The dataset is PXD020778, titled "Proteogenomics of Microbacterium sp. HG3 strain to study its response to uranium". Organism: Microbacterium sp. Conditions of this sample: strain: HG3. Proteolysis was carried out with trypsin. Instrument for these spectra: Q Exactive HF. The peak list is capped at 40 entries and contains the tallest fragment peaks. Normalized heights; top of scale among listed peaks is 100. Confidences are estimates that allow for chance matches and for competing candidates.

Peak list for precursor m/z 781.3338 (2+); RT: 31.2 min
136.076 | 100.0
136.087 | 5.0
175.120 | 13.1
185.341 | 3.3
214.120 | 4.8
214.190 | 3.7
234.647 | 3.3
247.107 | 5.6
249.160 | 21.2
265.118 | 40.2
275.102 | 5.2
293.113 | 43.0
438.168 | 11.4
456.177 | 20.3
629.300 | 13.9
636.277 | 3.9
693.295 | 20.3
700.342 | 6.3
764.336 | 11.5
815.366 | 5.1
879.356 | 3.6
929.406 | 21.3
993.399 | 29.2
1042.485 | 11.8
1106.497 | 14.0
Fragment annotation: y1 175.120, y5 636.277, y6 693.295, y7 764.336, y8 879.356, y9 993.399, y10 1106.497, b2 293.113, b3 456.177, y6-64 629.300, y7-64 700.342, y8-64 815.366, y9-64 929.406, y10-64 1042.485, b2-18 275.102, b3-18 438.168, a2 265.118, imm. Y 136.076
Putative IDs:
* EYYINDAGAQM[Oxidation]DR [almost certain]
Formula: C65H96N18O25S
Intensity explained: 89%
Bonds covered: 8 of 12
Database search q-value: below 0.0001
Precursor neutral mass: 1560.653 Da
Order taken from the database: E1-Y2, A9-D12